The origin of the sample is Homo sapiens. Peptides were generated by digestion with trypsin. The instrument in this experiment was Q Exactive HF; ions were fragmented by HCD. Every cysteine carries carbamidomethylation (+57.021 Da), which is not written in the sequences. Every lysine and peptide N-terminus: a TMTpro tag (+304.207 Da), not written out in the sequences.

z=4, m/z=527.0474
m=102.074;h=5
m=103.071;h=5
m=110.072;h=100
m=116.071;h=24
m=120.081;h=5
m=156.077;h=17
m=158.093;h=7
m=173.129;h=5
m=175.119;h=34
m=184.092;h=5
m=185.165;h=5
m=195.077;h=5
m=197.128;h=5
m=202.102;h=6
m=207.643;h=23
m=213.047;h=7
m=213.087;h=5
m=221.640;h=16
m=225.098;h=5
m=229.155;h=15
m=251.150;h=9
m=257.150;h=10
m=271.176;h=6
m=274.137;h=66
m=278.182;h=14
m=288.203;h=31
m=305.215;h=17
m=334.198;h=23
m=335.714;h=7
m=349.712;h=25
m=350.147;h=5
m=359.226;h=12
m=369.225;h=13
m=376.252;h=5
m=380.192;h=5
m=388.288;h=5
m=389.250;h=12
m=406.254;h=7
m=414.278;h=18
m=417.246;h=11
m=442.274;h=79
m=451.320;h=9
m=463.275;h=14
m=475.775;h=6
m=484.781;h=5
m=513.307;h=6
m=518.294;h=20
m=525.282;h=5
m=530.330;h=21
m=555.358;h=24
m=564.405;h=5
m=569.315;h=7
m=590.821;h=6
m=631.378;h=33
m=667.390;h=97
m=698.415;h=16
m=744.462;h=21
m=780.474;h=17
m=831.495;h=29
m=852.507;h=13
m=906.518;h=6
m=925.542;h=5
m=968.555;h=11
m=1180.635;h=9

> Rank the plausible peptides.
HLE(me)INPDHSIIETLR
Certainty: good, 90%
Lower-ranked matches: n/a

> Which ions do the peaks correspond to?
110.072: imm. H | 158.093: y1-NH3 | 175.119: y1 | 213.087: PD internal | 221.640: b1++ | 225.098: HS internal | 229.155: LE(me)-CO internal | 257.150: LE(me) internal | 271.176: y2-NH3 | 278.182: b2++ | 288.203: y2 | 305.215: tag ion | 349.712: b3++ | 350.147: PDH internal | 389.250: y3 | 406.254: b4++ | 414.278: a1 | 442.274: b1 | 463.275: b5++ | 475.775: y8-H2O++ | 484.781: y8++ | 518.294: y4 | 555.358: b2 | 569.315: b7++ | 590.821: y10++ | 631.378: y5 | 698.415: b3 | 744.462: y6 | 831.495: y7 | 925.542: b5 | 968.555: y8 | 1180.635: y10

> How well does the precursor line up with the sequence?
Theoretical m/z 527.0473; mass error +0.2 ppm.